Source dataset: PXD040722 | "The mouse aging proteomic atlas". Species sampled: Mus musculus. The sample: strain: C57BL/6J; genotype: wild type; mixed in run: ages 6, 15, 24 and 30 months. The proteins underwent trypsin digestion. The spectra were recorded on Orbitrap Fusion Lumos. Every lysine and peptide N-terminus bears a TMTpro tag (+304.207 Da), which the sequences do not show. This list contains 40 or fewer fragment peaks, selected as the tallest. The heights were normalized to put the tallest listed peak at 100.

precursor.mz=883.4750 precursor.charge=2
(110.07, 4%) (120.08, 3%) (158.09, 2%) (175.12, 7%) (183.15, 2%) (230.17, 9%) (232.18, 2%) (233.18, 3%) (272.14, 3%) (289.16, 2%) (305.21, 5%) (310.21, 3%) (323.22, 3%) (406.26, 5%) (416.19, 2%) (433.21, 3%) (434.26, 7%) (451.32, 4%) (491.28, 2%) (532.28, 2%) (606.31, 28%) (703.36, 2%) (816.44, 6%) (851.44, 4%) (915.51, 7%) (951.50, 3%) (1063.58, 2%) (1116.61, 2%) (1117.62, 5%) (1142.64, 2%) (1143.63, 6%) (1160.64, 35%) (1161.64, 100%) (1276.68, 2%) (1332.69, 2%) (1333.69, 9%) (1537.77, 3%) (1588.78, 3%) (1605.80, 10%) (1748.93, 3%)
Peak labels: 1160.64 y11, 606.31 b3, 915.51 b6, 434.26 b1, 175.12 y1, 816.44 b5, 305.21 whole tag, 406.26 a1, 851.44 y8, 433.21 y4, 310.21 internal-PLV, 120.08 immonium F, 272.14 y2-NH3, 491.28 b2, 532.28 y5, 289.16 y2, 703.36 b4, 1332.69 y13, 158.09 y1-NH3, 416.19 y4-NH3, 1142.64 y11-H2O
Potential peptides:
1) EGDPLVFATVGSNR, 99%
Modified residues: only the fixed ones; Chemical formula: C71[13C]7H125N19[15N]2O25; Theoretical neutral mass: 1764.9331 Da; Mass error: +1.3 ppm; From protein: Polycomb protein EED (Eed, Q921E6); Location: 107-120; Organism: Mus musculus; Precursor neutral mass: 1764.935 Da; Order not shown by the fragments: F7-T9, G11-S12